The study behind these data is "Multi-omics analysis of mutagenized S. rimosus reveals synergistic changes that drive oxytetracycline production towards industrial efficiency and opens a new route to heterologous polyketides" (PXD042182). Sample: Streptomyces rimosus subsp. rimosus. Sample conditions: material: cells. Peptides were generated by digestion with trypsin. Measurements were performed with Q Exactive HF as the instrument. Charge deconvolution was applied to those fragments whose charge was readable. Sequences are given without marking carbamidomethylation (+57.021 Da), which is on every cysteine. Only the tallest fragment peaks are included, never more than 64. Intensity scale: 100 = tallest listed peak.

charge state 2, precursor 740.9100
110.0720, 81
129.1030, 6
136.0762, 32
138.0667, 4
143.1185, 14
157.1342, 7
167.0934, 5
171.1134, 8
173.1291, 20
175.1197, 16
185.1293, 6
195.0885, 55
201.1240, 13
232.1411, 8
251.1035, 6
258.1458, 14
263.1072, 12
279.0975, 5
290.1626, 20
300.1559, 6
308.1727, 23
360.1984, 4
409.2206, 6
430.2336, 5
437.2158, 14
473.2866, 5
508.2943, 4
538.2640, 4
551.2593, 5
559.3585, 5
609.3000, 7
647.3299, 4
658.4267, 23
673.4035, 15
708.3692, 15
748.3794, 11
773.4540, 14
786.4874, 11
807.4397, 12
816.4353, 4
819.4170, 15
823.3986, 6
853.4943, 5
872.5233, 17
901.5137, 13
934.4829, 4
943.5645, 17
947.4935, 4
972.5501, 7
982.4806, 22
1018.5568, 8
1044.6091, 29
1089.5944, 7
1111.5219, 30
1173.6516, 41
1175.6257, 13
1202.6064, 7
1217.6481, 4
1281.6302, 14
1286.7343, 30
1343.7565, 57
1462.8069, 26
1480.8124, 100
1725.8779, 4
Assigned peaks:
ion	m/z
y1	175.1197
y2	232.1411
y5	559.3585
y6	658.4267
y7	773.4540
y8	872.5233
y9	943.5645
y10	1044.6091
y11	1173.6516
y12	1286.7343
y13	1343.7565
b2	195.0885
b3	308.1727
b4	437.2158
b5	538.2640
b6	609.3000
b7	708.3692
b8	823.3986
b3-H2O	290.1626
a2	167.0934
a4	409.2206
p	1480.8124
internal GI-CO	143.1185
internal GI	171.1134
internal VT-CO	173.1291
internal VT	201.1240
internal GIE	300.1559
imm. H	110.0720
Leading candidate: HGIETAVDVTLLGR, firm
PTMs: none | Precursor mass error: +0.6 ppm | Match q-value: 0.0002 | Organism: Streptomyces rimosus | Precursor neutral mass: 1479.805 Da